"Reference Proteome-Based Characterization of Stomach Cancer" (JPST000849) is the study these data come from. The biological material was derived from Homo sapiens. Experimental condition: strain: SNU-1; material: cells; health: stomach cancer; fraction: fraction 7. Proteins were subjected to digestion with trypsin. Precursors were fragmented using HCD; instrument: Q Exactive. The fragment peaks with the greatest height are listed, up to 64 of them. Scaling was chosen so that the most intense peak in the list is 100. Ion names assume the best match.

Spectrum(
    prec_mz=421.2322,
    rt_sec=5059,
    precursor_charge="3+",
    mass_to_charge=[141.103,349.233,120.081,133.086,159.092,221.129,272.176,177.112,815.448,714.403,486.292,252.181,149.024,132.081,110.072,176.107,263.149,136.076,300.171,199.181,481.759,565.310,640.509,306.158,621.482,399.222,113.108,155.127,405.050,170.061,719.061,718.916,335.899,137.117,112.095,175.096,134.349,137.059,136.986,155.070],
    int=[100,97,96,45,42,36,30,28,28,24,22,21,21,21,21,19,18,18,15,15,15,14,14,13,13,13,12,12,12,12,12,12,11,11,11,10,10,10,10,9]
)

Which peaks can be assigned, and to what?
155.127 y1, 252.181 y2, 349.233 y3, 486.292 y4, 714.403 y6, 815.448 y7, 481.759 y8++, 300.171 b2, 137.117 y1-H2O, 399.222 y7-H2O++, 272.176 a2, 110.072 imm(H), 120.081 imm(F), 159.092 imm(W)

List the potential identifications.
1. LWFTLDHPPK[+8.0142] (very high)

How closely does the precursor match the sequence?
From the calculated m/z, 421.2322, an error of +0.1 ppm follows.

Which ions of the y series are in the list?
y1, y2, y3, y4, y6, y7 and y8.

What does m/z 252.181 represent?
The peak at m/z 252.181 is y2: the last 2 residues (PK), charge 1+.

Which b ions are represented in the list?
b2.